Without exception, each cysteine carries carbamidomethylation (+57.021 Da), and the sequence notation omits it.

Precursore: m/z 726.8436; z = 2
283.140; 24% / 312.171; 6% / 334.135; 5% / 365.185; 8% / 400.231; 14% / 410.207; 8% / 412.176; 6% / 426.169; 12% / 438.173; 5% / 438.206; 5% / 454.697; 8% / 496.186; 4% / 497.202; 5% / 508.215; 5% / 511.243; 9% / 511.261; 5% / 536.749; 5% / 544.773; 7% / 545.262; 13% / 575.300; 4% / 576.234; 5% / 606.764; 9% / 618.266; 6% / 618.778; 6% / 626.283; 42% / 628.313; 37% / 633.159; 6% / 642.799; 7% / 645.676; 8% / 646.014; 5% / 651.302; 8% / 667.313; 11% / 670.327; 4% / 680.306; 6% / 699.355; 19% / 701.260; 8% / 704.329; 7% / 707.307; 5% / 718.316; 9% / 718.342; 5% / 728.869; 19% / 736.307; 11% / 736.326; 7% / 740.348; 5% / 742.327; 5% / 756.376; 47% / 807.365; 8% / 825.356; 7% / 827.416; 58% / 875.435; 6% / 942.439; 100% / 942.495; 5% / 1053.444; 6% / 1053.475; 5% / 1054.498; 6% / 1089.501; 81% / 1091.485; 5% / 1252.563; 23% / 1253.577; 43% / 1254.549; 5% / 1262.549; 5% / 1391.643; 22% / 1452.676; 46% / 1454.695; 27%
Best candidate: TVYFDAGANNPQR - 99%
Elemental formula: C63H93N19O21
Theoretical neutral mass: 1451.6793 Da
Error: -4.6 ppm
Matched intensity: 55%
Bonds covered: 8 of 12
Protein: TonB-dependent receptor (CCNA_02048, A0A0H3C9P0)
Organism: Caulobacter vibrioides
Neutral mass: 1451.673 Da
Order taken from the database: T1-V2, P11-R13
Matched peaks:
942.439 y9
1089.501 y10
827.416 y8
756.376 y7
626.283 b5
628.313 y5
1252.563 y11
699.355 y6
400.231 y3
545.262 y10 2+
426.169 YFD internal
667.313 y12-H2O 2+
807.365 b8-H2O
410.207 VYF internal
736.326 b7-H2O
618.266 y11-NH3 2+
497.202 YFDA internal
536.749 y10-NH3 2+
1053.475 b10
511.261 b4
718.342 precursor-NH3 2+

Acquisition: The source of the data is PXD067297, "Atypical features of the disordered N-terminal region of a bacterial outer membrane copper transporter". The analysed material came from Caulobacter vibrioides NA1000. Recorded for this sample: strain: NA1000; medium: PYE. The protease here was trypsin. The mass spectrometer used for acquisition was timsTOF Pro.